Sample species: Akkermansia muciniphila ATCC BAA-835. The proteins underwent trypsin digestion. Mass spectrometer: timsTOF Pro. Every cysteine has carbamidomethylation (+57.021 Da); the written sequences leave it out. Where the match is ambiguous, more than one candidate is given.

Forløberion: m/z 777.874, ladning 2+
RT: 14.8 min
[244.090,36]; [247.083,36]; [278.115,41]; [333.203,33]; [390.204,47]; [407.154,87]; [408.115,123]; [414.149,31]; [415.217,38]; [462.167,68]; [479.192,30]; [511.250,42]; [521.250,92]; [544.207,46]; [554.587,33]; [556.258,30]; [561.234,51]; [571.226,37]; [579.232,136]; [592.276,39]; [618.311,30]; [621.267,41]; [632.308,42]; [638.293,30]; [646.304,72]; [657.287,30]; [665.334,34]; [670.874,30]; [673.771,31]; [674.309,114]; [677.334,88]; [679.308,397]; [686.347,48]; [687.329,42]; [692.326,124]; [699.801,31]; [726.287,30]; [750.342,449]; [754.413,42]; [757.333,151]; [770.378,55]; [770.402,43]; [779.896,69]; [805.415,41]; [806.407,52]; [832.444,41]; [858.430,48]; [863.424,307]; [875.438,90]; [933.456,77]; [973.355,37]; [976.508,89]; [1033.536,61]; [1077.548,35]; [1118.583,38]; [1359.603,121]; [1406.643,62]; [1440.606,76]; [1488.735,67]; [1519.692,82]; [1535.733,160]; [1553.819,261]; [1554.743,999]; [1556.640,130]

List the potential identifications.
{"YNEATLLAAM(ox)EGAGK": "99%"}

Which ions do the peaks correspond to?
b2 278.115
b3 407.154
internal EATL 415.217
b5-H2O 561.234
b5 579.232
b6-H2O 674.309
y7 679.308
y8-CH4SO 686.347
y14-H2O^2 687.329
b6 692.326
y8 750.342
b7 805.415
b8-H2O 858.430
y9 863.424
y10 976.508
y11 1077.548
p 1554.743

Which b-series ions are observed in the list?
b2, b3, b5, b6 and b7.

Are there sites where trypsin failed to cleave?
The peptide contains none.

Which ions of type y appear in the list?
y7, y8, y9, y10 and y11.